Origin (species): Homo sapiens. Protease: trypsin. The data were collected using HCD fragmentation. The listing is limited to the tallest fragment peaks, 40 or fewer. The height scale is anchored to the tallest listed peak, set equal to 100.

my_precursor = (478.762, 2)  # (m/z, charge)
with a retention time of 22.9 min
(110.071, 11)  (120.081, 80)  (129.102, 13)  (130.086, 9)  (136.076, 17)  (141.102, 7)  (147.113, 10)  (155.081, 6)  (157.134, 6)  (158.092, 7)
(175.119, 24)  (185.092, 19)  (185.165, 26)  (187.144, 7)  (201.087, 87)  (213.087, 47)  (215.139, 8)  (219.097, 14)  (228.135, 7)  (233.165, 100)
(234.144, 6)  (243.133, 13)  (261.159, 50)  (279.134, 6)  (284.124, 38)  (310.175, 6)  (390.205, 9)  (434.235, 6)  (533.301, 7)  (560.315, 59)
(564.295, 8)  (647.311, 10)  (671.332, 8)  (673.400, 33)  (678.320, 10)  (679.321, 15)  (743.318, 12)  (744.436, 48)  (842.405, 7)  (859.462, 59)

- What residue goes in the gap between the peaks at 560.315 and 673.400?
  That is a gap of 113.085, so it matches leucine or isoleucine (L/I) (residue mass 113.084).

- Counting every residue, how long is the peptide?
  9 residues.

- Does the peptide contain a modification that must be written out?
  Negative.

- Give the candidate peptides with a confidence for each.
  #1 PDALGLNTR (confidence 0.99)

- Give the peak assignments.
  175.119: y1
390.205: y3
560.315: y5
673.400: y6
744.436: y7
859.462: y8
213.087: b2
284.124: b3
158.092: y1-NH3
185.092: a2

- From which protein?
  UDP-glucuronosyltransferase 2B10 (UGT2B10, P36537), residues 343 to 351; the same sequence is also encoded elsewhere (other genes: 2).